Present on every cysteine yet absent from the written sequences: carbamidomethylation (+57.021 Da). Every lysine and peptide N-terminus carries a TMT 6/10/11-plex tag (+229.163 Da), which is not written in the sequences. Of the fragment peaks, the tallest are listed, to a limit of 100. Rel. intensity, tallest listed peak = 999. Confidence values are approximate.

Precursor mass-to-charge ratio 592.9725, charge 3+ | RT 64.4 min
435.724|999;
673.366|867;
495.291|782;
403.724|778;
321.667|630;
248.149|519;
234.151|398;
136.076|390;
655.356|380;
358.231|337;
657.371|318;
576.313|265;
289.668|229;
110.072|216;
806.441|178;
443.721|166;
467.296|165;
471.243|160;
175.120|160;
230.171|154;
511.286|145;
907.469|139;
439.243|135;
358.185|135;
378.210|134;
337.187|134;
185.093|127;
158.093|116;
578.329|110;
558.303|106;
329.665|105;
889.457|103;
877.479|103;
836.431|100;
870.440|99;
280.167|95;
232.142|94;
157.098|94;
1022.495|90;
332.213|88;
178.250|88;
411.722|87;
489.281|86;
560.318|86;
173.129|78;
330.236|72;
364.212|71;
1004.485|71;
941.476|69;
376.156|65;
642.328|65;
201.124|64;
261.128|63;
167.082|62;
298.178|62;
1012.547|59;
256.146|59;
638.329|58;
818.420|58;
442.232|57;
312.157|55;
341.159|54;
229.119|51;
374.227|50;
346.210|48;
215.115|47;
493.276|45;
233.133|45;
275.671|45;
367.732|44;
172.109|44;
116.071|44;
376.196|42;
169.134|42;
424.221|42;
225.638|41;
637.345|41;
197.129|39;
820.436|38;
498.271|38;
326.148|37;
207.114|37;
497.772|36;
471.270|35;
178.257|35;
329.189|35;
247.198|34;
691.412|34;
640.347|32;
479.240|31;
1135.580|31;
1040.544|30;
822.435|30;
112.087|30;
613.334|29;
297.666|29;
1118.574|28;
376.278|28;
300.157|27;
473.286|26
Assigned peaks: nothing assigned
Match: not identified

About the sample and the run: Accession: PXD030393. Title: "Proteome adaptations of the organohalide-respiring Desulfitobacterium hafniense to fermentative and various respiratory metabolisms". Species of origin: Desulfitobacterium hafniense DCB-2. The protein sample was treated with trypsin for digestion. Fragmentation: HCD; instrument: Orbitrap Fusion Lumos.